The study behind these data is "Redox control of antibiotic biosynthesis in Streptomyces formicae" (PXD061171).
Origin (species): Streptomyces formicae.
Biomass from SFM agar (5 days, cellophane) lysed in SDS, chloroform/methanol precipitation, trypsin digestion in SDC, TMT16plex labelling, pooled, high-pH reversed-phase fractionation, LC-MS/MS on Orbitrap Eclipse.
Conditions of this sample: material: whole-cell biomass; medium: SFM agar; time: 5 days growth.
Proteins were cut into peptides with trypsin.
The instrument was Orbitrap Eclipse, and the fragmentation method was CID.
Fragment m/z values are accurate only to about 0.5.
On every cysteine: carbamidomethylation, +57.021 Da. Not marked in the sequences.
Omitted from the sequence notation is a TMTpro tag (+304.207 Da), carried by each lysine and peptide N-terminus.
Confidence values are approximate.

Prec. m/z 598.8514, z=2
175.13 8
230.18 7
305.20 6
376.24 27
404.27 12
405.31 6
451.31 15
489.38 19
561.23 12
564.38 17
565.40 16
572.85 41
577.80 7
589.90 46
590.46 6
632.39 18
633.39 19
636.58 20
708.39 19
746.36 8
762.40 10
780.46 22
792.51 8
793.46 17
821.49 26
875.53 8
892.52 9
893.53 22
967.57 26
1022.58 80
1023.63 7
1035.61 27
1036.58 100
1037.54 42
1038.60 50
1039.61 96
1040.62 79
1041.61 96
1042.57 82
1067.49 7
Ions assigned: y1 +R 175.13 | y5 561.23 | y6 +F 708.39 | y7 +L 821.49 | b1 +A 376.24 | b2 +L 489.38 | b3 +F 636.58 | b5 +GS 780.46 | b6 +I 893.53 | b7 +E 1022.58 | b5-H2O 762.40 | b6-H2O 875.53 | p-H2O++ 589.90 | b7 isotope 1023.63
ID: ALFGSIER, very strong
Modified residues: only the fixed ones
Elemental formula: C48[13C]7H90N12[15N]2O15
Calculated mass: 1195.6886 Da
Precursor error: -0.3 ppm
Matched intensity: 28%
Cleavages seen: 6 of 7